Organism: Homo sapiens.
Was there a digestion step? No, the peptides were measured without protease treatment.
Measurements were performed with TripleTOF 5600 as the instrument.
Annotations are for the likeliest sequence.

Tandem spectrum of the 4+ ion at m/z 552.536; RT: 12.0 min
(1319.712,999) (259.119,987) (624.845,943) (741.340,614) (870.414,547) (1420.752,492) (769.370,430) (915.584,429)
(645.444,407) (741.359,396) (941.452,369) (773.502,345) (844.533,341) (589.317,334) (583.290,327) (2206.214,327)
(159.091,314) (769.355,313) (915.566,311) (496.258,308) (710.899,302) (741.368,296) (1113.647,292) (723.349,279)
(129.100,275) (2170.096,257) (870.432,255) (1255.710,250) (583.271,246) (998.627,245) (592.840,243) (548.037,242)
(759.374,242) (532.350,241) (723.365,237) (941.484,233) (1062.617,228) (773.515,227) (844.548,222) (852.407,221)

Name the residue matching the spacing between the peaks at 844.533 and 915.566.
Delta = 71.033; match: alanine (A) (residue mass 71.037).

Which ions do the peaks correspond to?
y4 at 532.35, y5 at 645.44, y6 at 773.50, y7 at 844.53, y8 at 915.57, y9 at 1062.62, y10 2+ at 589.32, y11 2+ at 624.85, y12 at 1319.71, y13 at 1420.75, y13 2+ at 710.90, y1-H2O at 129.10, y10-CH4SO at 1113.65, y11-CH4SO 2+ at 592.84, y12-CH4SO at 1255.71, b4-H2O at 496.26, b5-H2O at 583.29, b6-H2O at 769.37, b7-H2O at 870.41, b8-H2O at 941.45, p-H2O 4+ at 548.04, imm W at 159.09

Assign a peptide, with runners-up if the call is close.
EDLRSWTAADM[+15.9949]AAQITKRK
Conf.: 0.99